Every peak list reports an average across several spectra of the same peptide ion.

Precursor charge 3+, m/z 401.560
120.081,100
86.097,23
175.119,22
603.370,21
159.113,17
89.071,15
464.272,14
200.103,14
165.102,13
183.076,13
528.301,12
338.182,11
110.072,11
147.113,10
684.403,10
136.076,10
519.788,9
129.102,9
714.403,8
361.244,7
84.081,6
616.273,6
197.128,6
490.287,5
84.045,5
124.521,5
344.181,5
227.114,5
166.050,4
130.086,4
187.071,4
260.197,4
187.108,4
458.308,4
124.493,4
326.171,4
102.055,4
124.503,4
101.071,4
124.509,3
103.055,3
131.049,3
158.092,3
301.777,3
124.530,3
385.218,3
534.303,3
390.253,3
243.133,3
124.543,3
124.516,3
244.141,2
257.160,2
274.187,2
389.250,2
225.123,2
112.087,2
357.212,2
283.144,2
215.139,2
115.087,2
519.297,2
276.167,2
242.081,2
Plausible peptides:
1. FQSRPEAIVR (99%)
Formula: C53H87N17O15
Order not fixed by the main ion series: S3-R4, P5-E6, A7-I8
Peak assignments: E-H2O immonium = 84.045; L/I immonium = 86.097; Q immonium = 101.071; E immonium = 102.055; R-NH3 immonium = 112.087; F immonium = 120.081; y1-NH3 = 158.092; y1 = 175.119; int SR = 244.141; y2-NH3 = 257.160; y2 = 274.187; y4 = 458.308; y8²⁺ = 464.272; y9-H2O²⁺ = 519.297; y9-NH3²⁺ = 519.788; y9²⁺ = 528.301; y6 = 684.403

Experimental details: This one is from Escherichia coli. Ions fragmented via HCD.